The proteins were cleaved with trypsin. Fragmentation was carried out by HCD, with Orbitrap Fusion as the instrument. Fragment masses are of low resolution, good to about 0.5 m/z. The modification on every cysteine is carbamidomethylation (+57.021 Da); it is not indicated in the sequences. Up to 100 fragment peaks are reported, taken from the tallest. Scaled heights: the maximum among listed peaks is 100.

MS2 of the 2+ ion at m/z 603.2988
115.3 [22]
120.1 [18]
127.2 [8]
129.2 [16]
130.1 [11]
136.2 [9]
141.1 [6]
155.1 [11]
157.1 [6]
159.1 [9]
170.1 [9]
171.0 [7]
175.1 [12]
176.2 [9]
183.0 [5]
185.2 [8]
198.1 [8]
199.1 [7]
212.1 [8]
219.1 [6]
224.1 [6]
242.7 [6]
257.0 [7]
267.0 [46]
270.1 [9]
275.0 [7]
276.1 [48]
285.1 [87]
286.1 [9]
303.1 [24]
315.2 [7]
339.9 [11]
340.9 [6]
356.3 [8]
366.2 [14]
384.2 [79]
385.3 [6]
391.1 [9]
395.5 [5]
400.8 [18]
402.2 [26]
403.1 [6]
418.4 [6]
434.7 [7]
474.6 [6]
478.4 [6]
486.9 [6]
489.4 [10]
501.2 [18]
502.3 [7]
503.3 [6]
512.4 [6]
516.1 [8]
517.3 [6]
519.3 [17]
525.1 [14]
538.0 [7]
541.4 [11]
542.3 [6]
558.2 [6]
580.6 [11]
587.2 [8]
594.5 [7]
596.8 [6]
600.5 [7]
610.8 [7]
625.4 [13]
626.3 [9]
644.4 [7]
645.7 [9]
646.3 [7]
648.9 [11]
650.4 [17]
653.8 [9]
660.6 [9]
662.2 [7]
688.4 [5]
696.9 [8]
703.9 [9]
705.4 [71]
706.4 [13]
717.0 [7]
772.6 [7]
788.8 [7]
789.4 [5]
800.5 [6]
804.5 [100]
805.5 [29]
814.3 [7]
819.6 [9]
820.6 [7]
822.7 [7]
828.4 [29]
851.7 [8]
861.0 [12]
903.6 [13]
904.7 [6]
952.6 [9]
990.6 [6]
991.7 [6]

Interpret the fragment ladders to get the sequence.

Precursor neutral mass is 1204.583 Da (m/z 603.2988, charge state 2+).

y series read C-terminus first; origin at water plus a proton (19.018):
y1 175.1: +156.1 = R
y2 276.1: +101.0 = T
y3 391.1: +115.0 = D
y4 519.3: +128.2 = K/Q
y5 705.4: +186.1 = W
y6 804.5: +99.1 = V
y7 903.6: +99.1 = V
y8 990.6: +87.0 = S
Between the last y ion and the whole peptide (MH+): 215.0 = a mass that would fit K/Q + S, or N + T

The b series goes from the N-terminus, and its starting value is a proton (1.007):
b 303.1: +302.1 = a gap, not read here
b 402.2: +99.1 = V

Putting the steps together: [215.0]SVVW(K/Q)DTR. This is not a full sequence.

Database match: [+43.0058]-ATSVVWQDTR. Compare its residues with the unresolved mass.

Gap 215.0 -> [+43.0058]-AT (215.091)
Peptide mass: 1204.584 Da (calculated).

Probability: 90%
Peaks accounted for: 159.1 = immonium W, 175.1 = y1, 198.1 = b2-H2O, 276.1 = y2, 285.1 = b3-H2O, 303.1 = b3, 384.2 = b4-H2O, 385.3 = b4-H2O+i, 391.1 = y3, 402.2 = b4, 403.1 = b4+i, 501.2 = b5 or y4-H2O, 519.3 = y4, 688.4 = y5-NH3, 705.4 = y5, 706.4 = y5+i, 804.5 = y6, 805.5 = y6+i, 903.6 = y7, 904.7 = y7+i, 990.6 = y8